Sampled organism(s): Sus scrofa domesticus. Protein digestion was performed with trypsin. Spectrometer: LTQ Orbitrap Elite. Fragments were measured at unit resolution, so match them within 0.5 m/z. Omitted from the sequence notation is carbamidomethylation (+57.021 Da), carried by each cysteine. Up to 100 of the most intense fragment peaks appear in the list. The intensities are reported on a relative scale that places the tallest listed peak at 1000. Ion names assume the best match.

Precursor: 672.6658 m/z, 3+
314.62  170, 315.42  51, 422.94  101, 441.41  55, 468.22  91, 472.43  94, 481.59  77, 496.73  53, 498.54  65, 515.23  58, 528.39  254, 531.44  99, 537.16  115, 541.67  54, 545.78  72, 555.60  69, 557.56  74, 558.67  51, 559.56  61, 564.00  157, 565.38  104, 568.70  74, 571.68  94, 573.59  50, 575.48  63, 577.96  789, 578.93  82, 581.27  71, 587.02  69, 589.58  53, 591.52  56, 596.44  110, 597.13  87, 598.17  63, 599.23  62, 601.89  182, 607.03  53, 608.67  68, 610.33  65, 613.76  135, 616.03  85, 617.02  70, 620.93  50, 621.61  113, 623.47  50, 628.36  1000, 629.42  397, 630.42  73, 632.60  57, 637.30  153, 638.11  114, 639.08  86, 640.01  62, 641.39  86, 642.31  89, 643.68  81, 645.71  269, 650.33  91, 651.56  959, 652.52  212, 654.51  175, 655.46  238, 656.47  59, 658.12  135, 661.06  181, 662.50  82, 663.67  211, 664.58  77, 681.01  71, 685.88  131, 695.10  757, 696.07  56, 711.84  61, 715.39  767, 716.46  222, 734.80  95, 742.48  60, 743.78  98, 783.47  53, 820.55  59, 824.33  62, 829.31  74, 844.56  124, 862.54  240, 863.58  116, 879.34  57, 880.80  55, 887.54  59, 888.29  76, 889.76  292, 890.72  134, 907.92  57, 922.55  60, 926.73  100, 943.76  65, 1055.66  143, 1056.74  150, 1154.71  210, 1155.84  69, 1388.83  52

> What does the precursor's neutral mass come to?
Result 2014.976 Da; calc: (m/z − 1.00728) × 3.

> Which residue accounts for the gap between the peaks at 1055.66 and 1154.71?
They sit 99.05 apart, and that matches valine (V) (residue mass 99.07).

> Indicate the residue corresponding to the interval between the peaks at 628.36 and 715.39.
The difference is 87.03, which corresponds to serine (S), residue mass 87.03.

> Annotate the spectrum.
y5+	531.44
y6+ +P	628.36
y7+ +S	715.39
y8+ +F	862.54
y9++ +V	481.59
y10++ +E	545.78
y16+++	597.13
b10+	1055.66
b10++	528.39
b11+ +V	1154.71
b11++	577.96
b12++ +F	651.56
b13+ +S	1388.83
b13++	695.10
b16++ +PPG	820.55
y8-H2O+	844.56
y9-H2O++	472.43
y6+ 13C	629.42
y7+ 13C	716.46
y8+ 13C	863.58
b11+ 13C	1155.84

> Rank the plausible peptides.
- GGLHFSDLVEVFSPPGSDR (confidence 0.99)

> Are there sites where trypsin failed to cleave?
Zero missed sites.

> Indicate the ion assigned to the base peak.
Ion: y6+. m/z: 628.36. Corresponds to the last 6 residues (PPGSDR), charge 1+.